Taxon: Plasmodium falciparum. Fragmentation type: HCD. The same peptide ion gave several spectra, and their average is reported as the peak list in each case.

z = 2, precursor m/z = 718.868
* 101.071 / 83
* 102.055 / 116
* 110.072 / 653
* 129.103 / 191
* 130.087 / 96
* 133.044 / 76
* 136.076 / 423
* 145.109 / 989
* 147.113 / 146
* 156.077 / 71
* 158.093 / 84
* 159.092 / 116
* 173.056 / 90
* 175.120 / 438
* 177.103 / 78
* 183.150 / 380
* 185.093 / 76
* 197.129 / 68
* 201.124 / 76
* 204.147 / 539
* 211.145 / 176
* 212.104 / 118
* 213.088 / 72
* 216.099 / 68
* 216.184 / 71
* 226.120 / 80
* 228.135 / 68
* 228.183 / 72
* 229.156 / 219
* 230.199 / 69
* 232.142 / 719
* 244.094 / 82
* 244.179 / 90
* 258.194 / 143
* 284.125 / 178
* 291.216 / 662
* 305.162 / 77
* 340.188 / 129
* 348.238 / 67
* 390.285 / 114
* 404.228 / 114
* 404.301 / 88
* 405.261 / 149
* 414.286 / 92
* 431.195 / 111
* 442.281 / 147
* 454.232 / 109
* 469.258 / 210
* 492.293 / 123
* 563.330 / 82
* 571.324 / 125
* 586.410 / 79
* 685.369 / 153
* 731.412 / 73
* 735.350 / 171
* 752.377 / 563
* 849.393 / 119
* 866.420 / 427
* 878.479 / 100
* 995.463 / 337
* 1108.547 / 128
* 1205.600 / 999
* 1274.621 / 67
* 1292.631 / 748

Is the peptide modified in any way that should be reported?
Reportable modification: yes; an iTRAQ 4-plex tag on the N-terminus.

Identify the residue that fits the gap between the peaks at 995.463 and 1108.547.
Observed difference: 113.084. Matching residue: leucine or isoleucine (L/I). Residue mass: 113.084.

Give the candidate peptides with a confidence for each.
{"[iTRAQ4plex]-SPIENPGEFFR": "confident"}

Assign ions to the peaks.
102.055: E immonium; 145.109: tag ion; 158.093: y1-17; 175.120: y1; 204.147: a1; 232.142: b1; 284.125: internal PGE; 305.162: y2-17; 340.188: internal PIE; 414.286: a3; 431.195: internal PGEF; 442.281: b3; 454.232: internal PIEN; 469.258: y3; 571.324: b4; 685.369: b5; 735.350: y6-17; 752.377: y6; 849.393: y7-17; 866.420: y7; 995.463: y8; 1108.547: y9; 1205.600: y10